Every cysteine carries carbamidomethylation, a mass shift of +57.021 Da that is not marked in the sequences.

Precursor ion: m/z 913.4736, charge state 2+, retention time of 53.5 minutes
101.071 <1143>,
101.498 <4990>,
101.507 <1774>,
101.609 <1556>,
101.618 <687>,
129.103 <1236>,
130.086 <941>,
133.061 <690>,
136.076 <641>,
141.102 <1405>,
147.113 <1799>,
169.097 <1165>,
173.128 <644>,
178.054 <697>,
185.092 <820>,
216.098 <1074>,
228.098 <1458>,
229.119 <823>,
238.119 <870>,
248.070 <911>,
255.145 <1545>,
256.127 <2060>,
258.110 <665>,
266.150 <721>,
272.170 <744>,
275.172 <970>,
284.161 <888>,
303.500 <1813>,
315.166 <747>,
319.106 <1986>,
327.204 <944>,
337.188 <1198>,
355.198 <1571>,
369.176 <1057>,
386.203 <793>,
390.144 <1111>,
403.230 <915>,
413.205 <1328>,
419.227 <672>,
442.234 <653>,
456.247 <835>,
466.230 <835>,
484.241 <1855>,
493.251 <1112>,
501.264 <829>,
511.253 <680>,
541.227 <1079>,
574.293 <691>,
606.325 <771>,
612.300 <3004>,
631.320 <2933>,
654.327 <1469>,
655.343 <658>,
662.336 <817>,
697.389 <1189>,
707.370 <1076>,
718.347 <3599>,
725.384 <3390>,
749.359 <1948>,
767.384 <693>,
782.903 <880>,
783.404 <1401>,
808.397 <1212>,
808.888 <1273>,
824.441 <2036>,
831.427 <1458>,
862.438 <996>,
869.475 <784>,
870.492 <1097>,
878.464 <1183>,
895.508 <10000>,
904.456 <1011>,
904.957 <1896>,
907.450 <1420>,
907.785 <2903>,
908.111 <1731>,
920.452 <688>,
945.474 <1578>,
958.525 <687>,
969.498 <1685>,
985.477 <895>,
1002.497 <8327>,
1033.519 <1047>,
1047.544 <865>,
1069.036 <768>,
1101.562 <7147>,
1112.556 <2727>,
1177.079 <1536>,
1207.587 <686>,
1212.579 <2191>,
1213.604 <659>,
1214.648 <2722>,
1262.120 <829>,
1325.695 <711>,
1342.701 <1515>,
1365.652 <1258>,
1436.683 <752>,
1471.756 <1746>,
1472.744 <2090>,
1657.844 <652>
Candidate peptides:
* APSVEQIVGNLSGGNQQK, 99%
Mods: none
Theoretical neutral mass: 1824.9330 Da
Precursor error: -0.2 ppm
Intensity explained: 49%
Bonds covered: 15 of 17
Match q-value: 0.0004
Residues whose order the peaks leave open: A1-P2, G14-N15
Labelled peaks: 101.07: Imm-Q; 129.10: y1-18; 130.09: y1-17; 141.10: a2; 147.11: y1; 169.10: b2; 185.09: PS internal; 229.12: VE internal; 238.12: b3-18; 256.13: b3; 258.11: EQ internal; 266.15: PSV-18 internal; 275.17: y2; 284.16: PSV internal; 315.17: NLS internal; 327.20: a4; 337.19: b4-18; 355.20: b4; 386.20: y3-17; 403.23: y3; 413.21: PSVE internal; 456.25: a5; 466.23: b5-18; 484.24: b5; 574.29: y5; 612.30: b6; 631.32: y6; 697.39: a7; 707.37: b7-18; 718.35: y7; 725.38: b7; 824.44: b8; 831.43: y8; 904.46: precursor-18^2+; 904.96: precursor-17^2+; 945.47: y9; 985.48: y10-17; 1002.50: y10; 1101.56: y11; 1214.65: y12; 1325.70: y13-17; 1342.70: y13; 1471.76: y14; 1657.84: y16

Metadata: Species of origin: Cohnella sp. Culture supernatants in LDS buffer, short NuPAGE run, in-gel trypsin digestion; nanoLC C18 110 min gradient on Q Exactive HF-X, positive DDA HCD; MaxQuant LFQ. Recorded for this sample: strain: 56 VKM B-36720; genome: JAZDQE000000000; material: culture supernatant (secretome); extract: in-gel tryptic digest. The peptides come from proteins digested with trypsin. The fragments were produced by HCD.